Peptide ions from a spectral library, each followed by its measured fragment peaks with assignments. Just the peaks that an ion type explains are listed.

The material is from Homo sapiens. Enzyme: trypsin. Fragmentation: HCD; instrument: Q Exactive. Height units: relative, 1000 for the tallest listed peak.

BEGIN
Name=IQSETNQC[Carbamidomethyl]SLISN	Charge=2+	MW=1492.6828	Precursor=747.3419
1274.609 / 388 b11; 1161.512 / 702 b10; 1144.507 / 318 b10-NH3; 1143.507 / 218 b10-H2O; 1048.434 / 221 b9; 1031.415 / 209 b9-NH3; 1030.428 / 306 b9-H2O; 801.367 / 245 b7; 738.340 / 393 precursor-H2O²⁺; 333.177 / 288 y3;
329.185 / 218 b3; 242.149 / 579 b2; 220.092 / 836 y2; 203.066 / 1000 y2-NH3
END
Est. probability: 0.99